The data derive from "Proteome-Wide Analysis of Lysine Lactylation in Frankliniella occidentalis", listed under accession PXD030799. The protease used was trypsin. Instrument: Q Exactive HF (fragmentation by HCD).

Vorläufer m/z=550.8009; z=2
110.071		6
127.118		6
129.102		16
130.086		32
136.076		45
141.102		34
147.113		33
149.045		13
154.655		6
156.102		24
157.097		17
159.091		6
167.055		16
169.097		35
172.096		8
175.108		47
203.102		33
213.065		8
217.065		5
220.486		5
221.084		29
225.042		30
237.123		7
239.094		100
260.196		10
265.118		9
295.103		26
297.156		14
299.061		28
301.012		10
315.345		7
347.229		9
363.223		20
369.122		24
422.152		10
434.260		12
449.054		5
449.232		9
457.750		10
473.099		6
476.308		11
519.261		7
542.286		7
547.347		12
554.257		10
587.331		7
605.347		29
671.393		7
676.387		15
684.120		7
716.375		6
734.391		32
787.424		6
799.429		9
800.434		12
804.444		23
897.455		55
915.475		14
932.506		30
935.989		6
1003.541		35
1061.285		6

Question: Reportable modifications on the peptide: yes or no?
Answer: No, nothing to report.

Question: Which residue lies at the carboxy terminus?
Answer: Lysine, written K.

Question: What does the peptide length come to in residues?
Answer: It contains 10 residues.

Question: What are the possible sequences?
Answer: PAQQEISSIK (prob. 99%)

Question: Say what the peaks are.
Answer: 147.113 -> y1 +K | 260.196 -> y2 +I | 347.229 -> y3 +S | 434.260 -> y4 +S | 547.347 -> y5 +I | 676.387 -> y6 +E | 804.444 -> y7 +Q | 932.506 -> y8 +Q | 1003.541 -> y9 +A | 169.097 -> b2 +PA | 297.156 -> b3 +Q | 554.257 -> b5 +QE | 129.102 -> y1-H2O | 130.086 -> y1-NH3 | 787.424 -> y7-NH3 | 915.475 -> y8-NH3 | 457.750 -> y8-H2O(2+) | 141.102 -> a2 | 542.286 -> parent-NH3(2+)

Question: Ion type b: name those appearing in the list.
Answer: b2, b3 and b5.

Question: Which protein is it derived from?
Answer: Allergen Cr-PI-like (LOC113202645, A0A9C6U112, Frankliniella occidentalis), residues 58 to 67.

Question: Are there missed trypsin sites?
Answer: No site was missed.

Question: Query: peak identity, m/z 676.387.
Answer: You are looking at y6 at m/z 676.387, which corresponds to the last 6 residues (EISSIK), charge 1+.